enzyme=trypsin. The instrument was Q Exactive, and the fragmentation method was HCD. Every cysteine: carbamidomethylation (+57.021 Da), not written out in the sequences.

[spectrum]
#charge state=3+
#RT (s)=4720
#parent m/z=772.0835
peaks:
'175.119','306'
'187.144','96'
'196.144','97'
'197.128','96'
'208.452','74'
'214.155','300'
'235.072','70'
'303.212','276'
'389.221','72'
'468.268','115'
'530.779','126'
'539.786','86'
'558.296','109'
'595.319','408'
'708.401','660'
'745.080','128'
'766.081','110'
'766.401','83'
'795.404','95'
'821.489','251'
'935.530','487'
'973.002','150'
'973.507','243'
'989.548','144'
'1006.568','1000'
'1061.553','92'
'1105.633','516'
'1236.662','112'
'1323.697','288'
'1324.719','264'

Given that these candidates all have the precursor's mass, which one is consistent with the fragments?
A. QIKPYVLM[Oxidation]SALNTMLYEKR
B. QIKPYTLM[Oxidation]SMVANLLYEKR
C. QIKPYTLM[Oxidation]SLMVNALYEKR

Option B, QIKPYTLM[Oxidation]SMVANLLYEKR.

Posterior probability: 0.98
Labelled peaks: 175.12 y1; 214.16 a2; 303.21 y2; 389.22 KPY internal; 468.27 y7^2+; 530.78 b9-18^2+; 539.79 b9^2+; 595.32 y4; 708.40 y5; 766.08 prec-18^3+; 766.40 prec-17^3+; 795.40 b14-17^2+; 821.49 y6; 935.53 y7; 973.00 y16^2+; 973.51 b8-18; 989.55 y8-17; 1006.57 y8; 1105.63 y9; 1236.66 y10; 1323.70 y11